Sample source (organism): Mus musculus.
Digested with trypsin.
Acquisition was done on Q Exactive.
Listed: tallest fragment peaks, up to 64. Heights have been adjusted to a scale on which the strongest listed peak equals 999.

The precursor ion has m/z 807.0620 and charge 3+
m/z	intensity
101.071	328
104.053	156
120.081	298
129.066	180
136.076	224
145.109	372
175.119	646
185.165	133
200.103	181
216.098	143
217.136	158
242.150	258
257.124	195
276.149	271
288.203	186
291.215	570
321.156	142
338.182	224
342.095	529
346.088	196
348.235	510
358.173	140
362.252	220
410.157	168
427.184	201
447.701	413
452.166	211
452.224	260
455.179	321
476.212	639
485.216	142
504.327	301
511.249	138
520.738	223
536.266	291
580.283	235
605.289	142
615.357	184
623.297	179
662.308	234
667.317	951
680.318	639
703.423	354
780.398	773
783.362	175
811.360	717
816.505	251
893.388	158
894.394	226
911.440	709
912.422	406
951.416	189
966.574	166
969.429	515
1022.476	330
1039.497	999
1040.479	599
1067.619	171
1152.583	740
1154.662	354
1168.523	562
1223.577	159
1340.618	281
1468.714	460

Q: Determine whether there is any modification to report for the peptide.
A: Yes - an iTRAQ 4-plex tag on the N-terminus.

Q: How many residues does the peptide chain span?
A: 20 amino acid residues.

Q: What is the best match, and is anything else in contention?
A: {"[iTRAQ4plex]-MPYSGMTGAQVIQMLSQNYR": "99%"}

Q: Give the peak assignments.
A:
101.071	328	imm Q
104.053	156	imm M
120.081	298	?
129.066	180	int(GA)
136.076	224	imm Y
145.109	372	tag ion
175.119	646	y_1
185.165	133	?
200.103	181	int(AQ)
216.098	143	int(SQ)
217.136	158	?
242.150	258	int(IQ)
257.124	195	int(GAQ)
276.149	271	b_1
288.203	186	?
291.215	570	?
321.156	142	y_2-NH3
338.182	224	y_2
342.095	529	?
346.088	196	?
348.235	510	?
358.173	140	int(TGAQ)
362.252	220	?
410.157	168	?
427.184	201	?
447.701	413	?
452.166	211	?
452.224	260	y_3
455.179	321	?
476.212	639	?
485.216	142	?
504.327	301	?
511.249	138	y_8-H2O++
520.738	223	?
536.266	291	b_3
580.283	235	y_4
605.289	142	b_4-H2O
615.357	184	?
623.297	179	b_4
662.308	234	b_5-H2O
667.317	951	y_5
680.318	639	b_5
703.423	354	?
780.398	773	y_6
783.362	175	a_6
811.360	717	b_6
816.505	251	?
893.388	158	?
894.394	226	b_7-H2O
911.440	709	y_7
912.422	406	?
951.416	189	b_8-H2O
966.574	166	?
969.429	515	b_8
1022.476	330	?
1039.497	999	y_8
1040.479	599	?
1067.619	171	?
1152.583	740	y_9
1154.662	354	?
1168.523	562	b_10
1223.577	159	?
1340.618	281	?
1468.714	460	?

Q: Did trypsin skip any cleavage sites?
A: Count: 0.

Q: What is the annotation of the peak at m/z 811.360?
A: m/z 811.360 corresponds to b_6, i.e. the first 6 residues (MPYSGM), charge 1+.